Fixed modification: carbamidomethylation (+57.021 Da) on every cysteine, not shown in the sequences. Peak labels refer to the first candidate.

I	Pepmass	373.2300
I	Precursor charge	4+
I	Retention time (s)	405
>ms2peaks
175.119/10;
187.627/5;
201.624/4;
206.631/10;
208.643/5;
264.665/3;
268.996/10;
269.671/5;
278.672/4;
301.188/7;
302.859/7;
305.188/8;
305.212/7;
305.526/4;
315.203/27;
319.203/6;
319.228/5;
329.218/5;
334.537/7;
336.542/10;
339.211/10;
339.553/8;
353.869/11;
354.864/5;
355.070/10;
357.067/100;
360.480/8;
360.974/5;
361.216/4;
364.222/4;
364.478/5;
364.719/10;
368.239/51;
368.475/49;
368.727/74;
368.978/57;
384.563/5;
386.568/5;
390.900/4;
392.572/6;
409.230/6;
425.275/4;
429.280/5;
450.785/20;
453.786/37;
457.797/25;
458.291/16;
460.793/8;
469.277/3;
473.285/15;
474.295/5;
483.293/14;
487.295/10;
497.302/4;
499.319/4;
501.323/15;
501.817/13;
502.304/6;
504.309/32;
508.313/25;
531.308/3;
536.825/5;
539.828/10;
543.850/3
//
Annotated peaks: nothing assigned
Top hit: no reliable match
Measured neutral mass: 1488.891 Da

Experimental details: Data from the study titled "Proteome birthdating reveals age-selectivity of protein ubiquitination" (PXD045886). The sample is from Homo sapiens. Digested with trypsin. Measured on Orbitrap Fusion Lumos (HCD).